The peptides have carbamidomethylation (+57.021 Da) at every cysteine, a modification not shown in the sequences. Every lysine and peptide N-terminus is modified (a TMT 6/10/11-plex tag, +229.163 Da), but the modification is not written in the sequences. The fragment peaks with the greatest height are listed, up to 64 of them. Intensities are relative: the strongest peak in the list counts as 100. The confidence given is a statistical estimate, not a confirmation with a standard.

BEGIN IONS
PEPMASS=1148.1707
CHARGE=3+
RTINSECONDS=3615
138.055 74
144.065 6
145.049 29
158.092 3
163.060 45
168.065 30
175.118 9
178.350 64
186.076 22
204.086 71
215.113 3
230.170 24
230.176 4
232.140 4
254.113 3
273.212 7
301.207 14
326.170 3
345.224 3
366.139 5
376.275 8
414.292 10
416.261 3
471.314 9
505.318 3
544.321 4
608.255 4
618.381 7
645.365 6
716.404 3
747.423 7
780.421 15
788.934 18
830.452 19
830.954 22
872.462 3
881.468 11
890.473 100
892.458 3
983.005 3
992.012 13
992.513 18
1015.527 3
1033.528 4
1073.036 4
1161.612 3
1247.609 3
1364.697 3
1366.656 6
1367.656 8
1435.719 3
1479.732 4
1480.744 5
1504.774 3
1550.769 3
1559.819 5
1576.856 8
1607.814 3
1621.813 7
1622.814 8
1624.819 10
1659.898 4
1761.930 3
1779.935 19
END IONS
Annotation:
175.118 → y1 +R
232.140 → y2 +G
345.224 → y3 +L
416.261 → y4 +A
544.321 → y5 +Q
645.365 → y6 +T
716.404 → y7 +A
830.452 → y8 +N
301.207 → b1 +A
414.292 → b2 +L
471.314 → b3 +G
618.381 → b4 +F
747.423 → b5 +E
1161.612 → b9
158.092 → y1-17
215.113 → y2-17
273.212 → a1
138.055 → ox HexNAc fragment
144.065 → ox HexNAc fragment
168.065 → ox HexNAc-2H2O
186.076 → ox HexNAc-H2O
204.086 → ox HexNAc
366.139 → ox HexHexNAc
788.934 → Y0(2+)
890.473 → Y1(2+)
992.012 → Y2(2+)
1073.036 → Y3(2+)
1576.856 → Y0
1779.935 → Y1
230.170 → tag ion
992.513 → Y2(2+)+i
Match: ALGFEN(HexNAc2Hex9)ATQALGR picked at isotope +1 [strong]
Mods: an N-glycan of composition HexNAc2Hex9 on N6; Theoretical neutral mass: 3440.4914 Da; Explained intensity: 64%; Backbone bonds with an ion: 12 of 12; Protein match: Galectin-3-binding protein (LGALS3BP, Q08380); Taxon: Homo sapiens; Measured neutral mass: 3441.490 Da (M+1 peak); Order taken from the database: none

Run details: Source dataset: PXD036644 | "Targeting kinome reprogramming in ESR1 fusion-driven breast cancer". Species listed for the study: Homo sapiens and Mus musculus. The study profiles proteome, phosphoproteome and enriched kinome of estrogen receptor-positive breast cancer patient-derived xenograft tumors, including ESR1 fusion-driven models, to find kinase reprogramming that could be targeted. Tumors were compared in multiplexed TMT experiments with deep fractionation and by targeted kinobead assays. Experimental condition: material: patient-derived xenograft tumor; clinical group: ER-positive breast cancer; fraction: 04. For digestion, trypsin was used. These are HCD spectra acquired on LTQ Orbitrap.